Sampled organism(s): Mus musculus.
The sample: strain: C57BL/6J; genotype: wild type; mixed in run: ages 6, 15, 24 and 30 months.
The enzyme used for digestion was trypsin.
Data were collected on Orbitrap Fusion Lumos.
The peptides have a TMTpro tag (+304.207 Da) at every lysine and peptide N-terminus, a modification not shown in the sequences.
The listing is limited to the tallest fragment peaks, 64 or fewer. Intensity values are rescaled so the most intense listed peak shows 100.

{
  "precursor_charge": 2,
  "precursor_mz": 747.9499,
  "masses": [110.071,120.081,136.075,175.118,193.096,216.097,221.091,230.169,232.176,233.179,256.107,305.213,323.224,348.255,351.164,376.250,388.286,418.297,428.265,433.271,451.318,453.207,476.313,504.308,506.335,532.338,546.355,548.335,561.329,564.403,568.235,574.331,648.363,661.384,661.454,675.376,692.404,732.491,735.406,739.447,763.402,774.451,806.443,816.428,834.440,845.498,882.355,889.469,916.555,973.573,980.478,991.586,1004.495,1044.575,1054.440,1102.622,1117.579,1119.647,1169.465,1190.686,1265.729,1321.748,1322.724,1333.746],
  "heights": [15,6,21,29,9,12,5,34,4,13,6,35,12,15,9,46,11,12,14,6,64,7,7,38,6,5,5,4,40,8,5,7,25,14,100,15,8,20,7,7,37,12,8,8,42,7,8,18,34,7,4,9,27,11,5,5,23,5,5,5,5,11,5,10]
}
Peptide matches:
* AQGW(ox)APLK (90%)
Formula: C57[13C]14H113N13[15N]4O17
Explained intensity: 50%
Order not shown by the fragments: none
Peak assignments:
m/z 661.454: y3
m/z 451.318: y1
m/z 376.250: b1
m/z 834.440: b5
m/z 561.329: b3
m/z 504.308: b2
m/z 763.402: b4
m/z 305.213: tag ion
m/z 732.491: y4
m/z 348.255: a1
m/z 1044.575: b7
m/z 991.586: y6
m/z 564.403: y2
m/z 806.443: a5
m/z 816.428: b5-H2O
m/z 476.313: a2
m/z 735.406: a4
m/z 1119.647: y7
m/z 1102.622: y7-NH3